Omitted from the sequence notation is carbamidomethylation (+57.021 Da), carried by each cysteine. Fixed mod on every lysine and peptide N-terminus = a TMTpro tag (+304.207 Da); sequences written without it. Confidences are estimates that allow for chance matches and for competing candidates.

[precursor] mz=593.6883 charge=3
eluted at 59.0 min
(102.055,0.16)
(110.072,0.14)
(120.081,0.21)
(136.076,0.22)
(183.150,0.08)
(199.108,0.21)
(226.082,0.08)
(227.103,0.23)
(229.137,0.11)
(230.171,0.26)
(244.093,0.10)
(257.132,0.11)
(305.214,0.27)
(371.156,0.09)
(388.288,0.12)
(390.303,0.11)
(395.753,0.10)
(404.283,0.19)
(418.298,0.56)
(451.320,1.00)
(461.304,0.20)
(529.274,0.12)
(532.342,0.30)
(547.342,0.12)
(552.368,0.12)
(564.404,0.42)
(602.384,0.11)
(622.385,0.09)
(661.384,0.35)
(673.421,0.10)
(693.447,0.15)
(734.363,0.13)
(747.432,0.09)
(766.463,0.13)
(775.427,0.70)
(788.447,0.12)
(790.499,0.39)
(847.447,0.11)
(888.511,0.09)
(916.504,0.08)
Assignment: VGAENITPELK 0.99
Mods: only the fixed ones
Monoisotopic mass: 1778.0435 Da
Precursor mass error: -0.2 ppm
Cleavages seen: 10 of 10
Matched peaks: 451.320 (y1), 775.427 (b5), 564.404 (y2), 790.499 (y4), 661.384 (b4), 532.342 (b3), 305.214 (intact tag), 227.103 (int. PE), 199.108 (int. TP), 461.304 (b2), 404.283 (b1), 102.055 (imm E), 693.447 (y3), 244.093 (int. EN), 395.753 (y4 2+), 888.511 (b6), 747.432 (a5), 226.082 (int. EN-H2O)

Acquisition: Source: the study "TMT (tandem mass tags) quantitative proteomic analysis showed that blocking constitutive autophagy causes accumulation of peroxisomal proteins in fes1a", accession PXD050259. Organism(s): Arabidopsis thaliana. The study asks how autophagy contributes to acquired thermotolerance in Arabidopsis lacking the HSP70 co-chaperone FES1a. atg7 and atg7 fes1a seedlings were heat-acclimated, exposed to lethal heat stress and allowed to recover for 24 h, with unstressed seedlings as controls, in three biological replicates. Proteomes were compared by TMT quantitative proteomics. Sample conditions: material: seedlings; medium: MS solid medium. Protease for the digest: trypsin. Mass spectrometer Q Exactive HF, fragmentation HCD.